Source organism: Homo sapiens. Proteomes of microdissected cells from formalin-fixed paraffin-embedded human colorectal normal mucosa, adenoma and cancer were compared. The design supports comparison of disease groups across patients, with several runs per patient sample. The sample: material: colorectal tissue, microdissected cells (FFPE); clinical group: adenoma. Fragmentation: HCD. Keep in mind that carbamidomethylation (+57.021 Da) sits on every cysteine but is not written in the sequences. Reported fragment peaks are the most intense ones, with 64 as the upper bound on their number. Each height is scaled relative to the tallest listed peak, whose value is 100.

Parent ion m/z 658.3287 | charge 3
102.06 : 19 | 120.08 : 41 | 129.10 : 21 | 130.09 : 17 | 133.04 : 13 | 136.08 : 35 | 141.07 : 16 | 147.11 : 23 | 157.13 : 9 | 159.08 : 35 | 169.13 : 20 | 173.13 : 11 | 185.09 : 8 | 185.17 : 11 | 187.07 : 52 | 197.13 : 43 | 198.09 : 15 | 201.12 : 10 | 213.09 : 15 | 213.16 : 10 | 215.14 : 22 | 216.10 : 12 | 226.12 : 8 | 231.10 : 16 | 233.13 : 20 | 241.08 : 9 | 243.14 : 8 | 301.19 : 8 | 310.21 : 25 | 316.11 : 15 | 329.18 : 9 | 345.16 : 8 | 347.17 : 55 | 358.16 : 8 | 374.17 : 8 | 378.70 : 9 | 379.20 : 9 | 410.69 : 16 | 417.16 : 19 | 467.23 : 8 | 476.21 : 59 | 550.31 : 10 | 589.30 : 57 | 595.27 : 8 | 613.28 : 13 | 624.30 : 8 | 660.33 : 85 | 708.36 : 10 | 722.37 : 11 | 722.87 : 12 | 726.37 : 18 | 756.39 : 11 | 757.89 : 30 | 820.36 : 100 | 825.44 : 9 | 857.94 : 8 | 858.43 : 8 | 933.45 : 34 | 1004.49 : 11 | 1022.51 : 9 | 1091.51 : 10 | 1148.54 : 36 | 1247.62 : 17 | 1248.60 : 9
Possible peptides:
#1 GEETPVIVGSALCALEGRD (0.99)
PTMs: only the fixed ones | Molecular formula: C82H137N23O31S | Calculated mass: 1971.9572 Da | Matched intensity: 71% | Neutral mass: 1971.964 Da | Order not shown by the fragments: G1-E2, P5-V6, G17-D19
Assignments: y7 (820.36), y6 (660.33), y4 (476.21), y5 (589.30), y3 (347.17), b2 (187.07), int(PV) (197.13), y11 (1148.54), a2 (159.08), y8 (933.45), int(PVI) (310.21), int(LE-CO) (215.14), int(PV-CO) (169.13), immonium E (102.06), b4 (417.16), b7 (726.37), y12 (1247.62), int(ET) (231.10), y7++ (410.69), int(GSA-H2O) (198.09), b3 (316.11), int(ET-H2O) (213.09), immonium C(cam) (133.04), b6 (613.28), int(GSA) (216.10), y9 (1004.49), int(VI-CO) (185.17), int(VI) (213.16), b7-H2O (708.36), y10 (1091.51), b8 (825.44), int(GSAL) (329.18), b11-H2O (1022.51), int(LE) (243.14), b6-H2O (595.27), y8++ (467.23), int(ALC) (345.16)